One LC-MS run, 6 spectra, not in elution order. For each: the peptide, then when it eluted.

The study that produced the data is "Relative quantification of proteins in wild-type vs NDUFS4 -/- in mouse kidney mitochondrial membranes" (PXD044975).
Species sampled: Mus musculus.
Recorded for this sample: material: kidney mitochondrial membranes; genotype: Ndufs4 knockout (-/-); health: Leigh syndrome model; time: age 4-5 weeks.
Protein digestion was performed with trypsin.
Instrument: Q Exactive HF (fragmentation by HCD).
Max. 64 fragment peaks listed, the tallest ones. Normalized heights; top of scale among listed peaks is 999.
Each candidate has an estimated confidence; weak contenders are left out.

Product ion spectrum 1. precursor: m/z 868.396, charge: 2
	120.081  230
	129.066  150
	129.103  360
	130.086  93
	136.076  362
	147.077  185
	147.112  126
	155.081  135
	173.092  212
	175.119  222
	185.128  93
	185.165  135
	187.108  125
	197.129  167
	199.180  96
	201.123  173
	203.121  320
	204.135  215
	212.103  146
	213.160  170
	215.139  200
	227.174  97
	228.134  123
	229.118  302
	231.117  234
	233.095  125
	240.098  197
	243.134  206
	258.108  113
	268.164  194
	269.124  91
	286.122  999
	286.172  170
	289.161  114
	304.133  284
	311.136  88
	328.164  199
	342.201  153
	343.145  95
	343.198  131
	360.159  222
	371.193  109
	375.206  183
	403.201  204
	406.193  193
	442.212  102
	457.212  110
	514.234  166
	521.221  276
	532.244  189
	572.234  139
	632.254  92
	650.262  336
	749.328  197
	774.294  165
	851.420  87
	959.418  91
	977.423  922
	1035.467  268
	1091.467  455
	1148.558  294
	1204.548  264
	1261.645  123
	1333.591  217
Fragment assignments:
mz,ion
147.112,y1
204.135,y2
406.193,y4
521.221,y5
650.262,y6
749.328,y7
977.423,y9
1091.467,y10
1204.548,y11
1333.591,y12
173.092,b2
304.133,b3
403.201,b4
532.244,b5
129.103,y1-H2O
130.086,y1-NH3
187.108,y2-NH3
632.254,y6-H2O
959.418,y9-H2O
155.081,b2-H2O
286.122,b3-H2O
514.234,b5-H2O
375.206,a4
201.123,internal-VE-CO
203.121,internal-MV-CO
212.103,internal-NP
215.139,internal-EI-CO
228.134,internal-IN
229.118,internal-VE
231.117,internal-MV
233.095,internal-TM
243.134,internal-EI
342.201,internal-VEI
343.145,internal-NPM
360.159,internal-MVE
442.212,internal-NPMV
457.212,internal-PMVE
572.234,internal-PMVED
ID: ATMVEINPMVEDSDGK 99%
Eluted at 39.8 min

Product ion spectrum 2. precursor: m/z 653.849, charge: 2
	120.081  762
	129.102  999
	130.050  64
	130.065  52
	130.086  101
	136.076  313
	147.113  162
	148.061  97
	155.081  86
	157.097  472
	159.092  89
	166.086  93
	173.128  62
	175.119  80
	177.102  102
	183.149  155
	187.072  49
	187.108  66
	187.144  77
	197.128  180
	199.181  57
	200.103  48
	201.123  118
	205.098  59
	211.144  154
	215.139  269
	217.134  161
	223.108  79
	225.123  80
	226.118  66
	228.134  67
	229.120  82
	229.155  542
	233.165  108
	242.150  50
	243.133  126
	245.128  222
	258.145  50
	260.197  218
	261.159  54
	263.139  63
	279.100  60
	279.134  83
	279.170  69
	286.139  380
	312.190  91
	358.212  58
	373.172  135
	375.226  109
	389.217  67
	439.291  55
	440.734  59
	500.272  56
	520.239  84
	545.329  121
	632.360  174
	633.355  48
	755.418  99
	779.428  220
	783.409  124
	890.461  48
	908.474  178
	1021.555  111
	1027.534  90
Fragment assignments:
mz,ion
147.113,y1
260.197,y2
375.226,y3
545.329,y5
632.360,y6
779.428,y7
908.474,y8
1021.555,y9
157.097,b2
286.139,b3
130.086,y1-NH3
890.461,y8-H2O
129.102,a2
258.145,a3
201.123,internal-VE-CO
215.139,internal-EL-CO
225.123,internal-EL-H2O
229.120,internal-VE
243.133,internal-EL
373.172,internal-SGLD
120.081,imm F
ID: GVELEFSGLDIK 99%
Eluted at 50.7 min

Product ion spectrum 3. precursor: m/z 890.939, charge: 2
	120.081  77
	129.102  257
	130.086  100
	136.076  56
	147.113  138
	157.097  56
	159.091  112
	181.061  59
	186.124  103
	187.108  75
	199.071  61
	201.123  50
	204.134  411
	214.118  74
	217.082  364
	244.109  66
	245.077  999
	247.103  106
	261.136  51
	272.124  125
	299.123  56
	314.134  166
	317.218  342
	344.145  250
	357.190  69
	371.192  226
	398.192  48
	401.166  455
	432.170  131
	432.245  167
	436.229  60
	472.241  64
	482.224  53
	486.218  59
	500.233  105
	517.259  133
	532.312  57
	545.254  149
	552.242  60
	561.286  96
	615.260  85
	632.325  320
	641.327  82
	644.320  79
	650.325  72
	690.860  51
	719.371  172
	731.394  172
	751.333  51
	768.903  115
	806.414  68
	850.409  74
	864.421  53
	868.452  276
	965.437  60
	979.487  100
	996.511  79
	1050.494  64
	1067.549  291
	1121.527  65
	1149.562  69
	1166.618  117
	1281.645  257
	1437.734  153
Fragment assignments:
mz,ion
147.113,y1
204.134,y2
317.218,y3
432.245,y4
561.286,y5
632.325,y6
731.394,y7
868.452,y8
996.511,y9
1067.549,y10
1166.618,y11
1281.645,y12
641.327,y12^2
690.860,y13^2
1437.734,y14
719.371,y14^2
768.903,y15^2
245.077,b2
344.145,b3
401.166,b4
500.233,b5
615.260,b6
1050.494,b10
1149.562,b11
129.102,y1-H2O
130.086,y1-NH3
186.124,y2-H2O
187.108,y2-NH3
979.487,y9-NH3
482.224,b5-H2O
217.082,a2
472.241,a5
157.097,internal-VG
272.124,internal-GVD
371.192,internal-VGVD
436.229,internal-VAQH
ID: DEVGVDVAQHVAEDLGK 99%
Eluted at 48.3 min

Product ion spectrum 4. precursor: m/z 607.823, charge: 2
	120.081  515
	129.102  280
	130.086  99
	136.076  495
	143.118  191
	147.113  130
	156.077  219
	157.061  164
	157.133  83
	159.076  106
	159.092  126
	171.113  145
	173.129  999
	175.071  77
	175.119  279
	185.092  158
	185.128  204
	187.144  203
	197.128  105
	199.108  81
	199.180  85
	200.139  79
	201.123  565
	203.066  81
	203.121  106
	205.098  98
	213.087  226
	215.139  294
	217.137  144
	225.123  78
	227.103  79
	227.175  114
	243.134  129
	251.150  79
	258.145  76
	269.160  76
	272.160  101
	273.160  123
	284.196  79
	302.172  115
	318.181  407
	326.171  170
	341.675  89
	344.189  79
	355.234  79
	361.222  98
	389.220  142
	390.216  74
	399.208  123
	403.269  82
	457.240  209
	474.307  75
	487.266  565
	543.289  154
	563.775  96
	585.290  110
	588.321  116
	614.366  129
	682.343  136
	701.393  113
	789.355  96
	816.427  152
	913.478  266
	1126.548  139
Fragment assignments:
mz,ion
147.113,y1
390.216,y3
487.266,y4
588.321,y5
701.393,y6
816.427,y7
913.478,y8
457.240,y8^2
201.123,b2
302.172,b3
129.102,y1-H2O
130.086,y1-NH3
173.129,a2
326.171,internal-PDI
159.092,imm W
ID: SITPDITPGWK 99%
Eluted at 39.6 min

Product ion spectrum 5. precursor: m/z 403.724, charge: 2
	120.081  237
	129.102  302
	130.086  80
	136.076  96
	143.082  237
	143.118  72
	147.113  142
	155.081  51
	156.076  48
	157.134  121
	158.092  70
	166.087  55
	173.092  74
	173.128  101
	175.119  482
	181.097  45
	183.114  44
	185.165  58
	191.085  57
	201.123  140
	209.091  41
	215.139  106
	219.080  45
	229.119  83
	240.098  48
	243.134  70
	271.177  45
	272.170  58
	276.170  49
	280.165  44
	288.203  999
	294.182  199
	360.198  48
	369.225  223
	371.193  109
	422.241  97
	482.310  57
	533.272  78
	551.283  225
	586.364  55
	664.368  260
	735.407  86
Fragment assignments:
mz,ion
147.113,y1
294.182,y2
422.241,y3
551.283,y4
664.368,y5
735.407,y6
143.082,b2
129.102,y1-H2O
130.086,y1-NH3
276.170,y2-H2O
533.272,y4-H2O
371.193,internal-LEQ
120.081,imm F
ID: AALEQFK 99%
Eluted at 19.8 min

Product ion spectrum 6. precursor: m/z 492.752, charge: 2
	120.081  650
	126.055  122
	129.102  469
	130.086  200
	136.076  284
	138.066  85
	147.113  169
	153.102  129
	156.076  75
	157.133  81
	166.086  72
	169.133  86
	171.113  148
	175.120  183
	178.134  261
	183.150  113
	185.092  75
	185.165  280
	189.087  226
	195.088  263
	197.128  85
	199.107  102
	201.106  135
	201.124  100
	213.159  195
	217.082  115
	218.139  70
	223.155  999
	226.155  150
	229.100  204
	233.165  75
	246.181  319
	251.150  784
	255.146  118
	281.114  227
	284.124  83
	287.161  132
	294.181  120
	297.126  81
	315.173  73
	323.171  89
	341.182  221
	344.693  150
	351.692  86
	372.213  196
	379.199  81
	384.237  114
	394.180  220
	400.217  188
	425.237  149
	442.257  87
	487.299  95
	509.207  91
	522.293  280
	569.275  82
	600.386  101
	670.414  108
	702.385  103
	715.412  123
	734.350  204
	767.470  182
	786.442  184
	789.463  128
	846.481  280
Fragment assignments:
mz,ion
166.086,y1
297.126,y2
394.180,y3
509.207,y4
734.350,y6
251.150,b2
344.693,b6^2
287.161,b5-H2O^2
223.155,a2
341.182,internal-PKD
569.275,internal-PKDPM
120.081,imm F
ID: HLPKDPMF 95%
Eluted at 28.3 min